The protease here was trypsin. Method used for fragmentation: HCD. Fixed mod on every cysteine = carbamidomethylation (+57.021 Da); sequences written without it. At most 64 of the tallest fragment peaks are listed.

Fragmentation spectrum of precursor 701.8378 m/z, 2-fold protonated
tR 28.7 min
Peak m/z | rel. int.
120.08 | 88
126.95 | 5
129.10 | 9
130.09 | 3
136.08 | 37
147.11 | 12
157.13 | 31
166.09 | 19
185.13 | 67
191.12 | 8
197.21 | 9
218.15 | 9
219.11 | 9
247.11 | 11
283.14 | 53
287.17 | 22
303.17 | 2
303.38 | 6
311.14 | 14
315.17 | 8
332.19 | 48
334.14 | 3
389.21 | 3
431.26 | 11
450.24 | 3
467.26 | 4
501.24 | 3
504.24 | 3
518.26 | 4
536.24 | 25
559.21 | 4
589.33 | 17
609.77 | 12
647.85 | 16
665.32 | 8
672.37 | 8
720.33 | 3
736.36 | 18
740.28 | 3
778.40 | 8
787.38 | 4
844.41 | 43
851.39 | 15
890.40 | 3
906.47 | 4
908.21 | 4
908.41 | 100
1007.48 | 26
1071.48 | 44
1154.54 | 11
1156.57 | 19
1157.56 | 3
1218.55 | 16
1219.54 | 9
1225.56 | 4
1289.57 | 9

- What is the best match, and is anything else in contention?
  IAFYGDM(+15.99)GTVNAK (99%)

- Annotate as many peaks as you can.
  120.08 -> imm(F), 129.10 -> y_1-H2O, 130.09 -> y_1-NH3, 136.08 -> imm(Y), 147.11 -> y_1, 157.13 -> a_2, 185.13 -> b_2, 191.12 -> int(AF-CO), 218.15 -> y_2, 219.11 -> int(AF), 283.14 -> int(FY-CO), 311.14 -> int(FY), 315.17 -> y_3-NH3, 332.19 -> b_3, 431.26 -> y_4, 504.24 -> y_10-CH4SO++, 536.24 -> y_10++, 589.33 -> y_6, 609.77 -> y_11++, 672.37 -> y_7-CH4SO, 736.36 -> y_7, 844.41 -> y_9-CH4SO, 851.39 -> y_8, 890.40 -> y_9-H2O, 908.41 -> y_9, 1007.48 -> y_10-CH4SO, 1071.48 -> b_10, 1218.55 -> y_11

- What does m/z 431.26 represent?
  At m/z 431.26 the ion is y_4, which denotes the last 4 residues (VNAK), charge 1+.

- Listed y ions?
  y1, y2, y4, y6, y7, y8, y9, y10 and y11.